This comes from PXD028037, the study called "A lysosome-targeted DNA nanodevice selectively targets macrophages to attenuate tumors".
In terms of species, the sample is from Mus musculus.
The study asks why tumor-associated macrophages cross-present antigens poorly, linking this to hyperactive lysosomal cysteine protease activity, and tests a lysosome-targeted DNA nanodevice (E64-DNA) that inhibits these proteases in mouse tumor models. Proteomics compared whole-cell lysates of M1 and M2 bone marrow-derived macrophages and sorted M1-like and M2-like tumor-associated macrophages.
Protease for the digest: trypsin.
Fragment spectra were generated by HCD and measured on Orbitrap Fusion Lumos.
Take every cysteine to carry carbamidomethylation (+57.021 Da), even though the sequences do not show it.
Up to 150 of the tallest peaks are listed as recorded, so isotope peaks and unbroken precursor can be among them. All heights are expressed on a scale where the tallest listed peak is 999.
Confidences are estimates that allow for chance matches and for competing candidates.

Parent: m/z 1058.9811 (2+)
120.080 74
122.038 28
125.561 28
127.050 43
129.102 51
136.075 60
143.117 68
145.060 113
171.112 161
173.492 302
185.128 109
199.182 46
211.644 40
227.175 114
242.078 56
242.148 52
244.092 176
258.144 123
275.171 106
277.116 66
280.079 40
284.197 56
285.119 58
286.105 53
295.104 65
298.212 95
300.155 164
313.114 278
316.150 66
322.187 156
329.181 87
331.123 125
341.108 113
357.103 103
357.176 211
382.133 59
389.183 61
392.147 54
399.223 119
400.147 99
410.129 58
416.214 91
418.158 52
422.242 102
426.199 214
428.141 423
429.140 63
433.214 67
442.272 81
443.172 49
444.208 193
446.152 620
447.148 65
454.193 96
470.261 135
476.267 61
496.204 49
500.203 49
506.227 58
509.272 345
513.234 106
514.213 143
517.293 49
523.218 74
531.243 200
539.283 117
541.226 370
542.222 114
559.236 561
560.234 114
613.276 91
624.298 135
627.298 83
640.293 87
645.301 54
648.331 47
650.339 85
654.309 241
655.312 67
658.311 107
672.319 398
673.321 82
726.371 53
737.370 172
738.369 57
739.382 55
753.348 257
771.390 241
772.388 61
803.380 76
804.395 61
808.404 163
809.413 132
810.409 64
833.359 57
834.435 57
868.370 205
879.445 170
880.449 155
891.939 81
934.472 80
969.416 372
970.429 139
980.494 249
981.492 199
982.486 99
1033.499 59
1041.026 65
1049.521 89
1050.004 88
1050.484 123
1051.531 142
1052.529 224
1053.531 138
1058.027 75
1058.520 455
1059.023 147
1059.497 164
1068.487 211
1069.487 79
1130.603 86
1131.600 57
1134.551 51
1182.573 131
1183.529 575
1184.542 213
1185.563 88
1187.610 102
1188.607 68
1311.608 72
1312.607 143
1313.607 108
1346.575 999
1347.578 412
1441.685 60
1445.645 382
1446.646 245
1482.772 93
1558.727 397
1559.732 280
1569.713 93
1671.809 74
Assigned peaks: immonium F 120.080, y1-H2O 129.102, immonium Y 136.075, AI internal 185.128, IL-CO internal 199.182, IL internal 227.175, GAI internal 242.148, N[Deamidated]GA internal 244.092, y2-NH3 258.144, y2 275.171, AIL internal 298.212, DVT internal 316.150, SN[Deamidated]GA internal 331.123, b4-H2O 357.103, N[Deamidated]GAI internal 357.176, a5 418.158, y3 422.242, b5-H2O 428.141, b5 446.152, y4 509.272, a6 531.243, b6-H2O 541.226, b6 559.236, b6 iso1 560.234, y5 624.298, b7-H2O 654.309, b7-H2O iso1 655.312, b7 672.319, b7 iso1 673.321, y6 753.348, b8 771.390, b8 iso1 772.388, y7 868.370, y8 969.416, y9 1068.487, y9 iso1 1069.487, y11 1346.575, y11 iso1 1347.578, y12 1445.645, y12 iso1 1446.646, y13 1558.727, y13 iso1 1559.732, y14 1671.809
ID: DSN[Deamidated]GAILVYDVTDEDSFQK (confidence 95%)
PTMs: deamidation on N3; Formula: C91H137N21O37; Share of listed intensity explained: 47%; Species: Mus musculus; Neutral mass: 2115.948 Da; Stretches of unproven order: D1-A5, Y9-D10, Q18-K19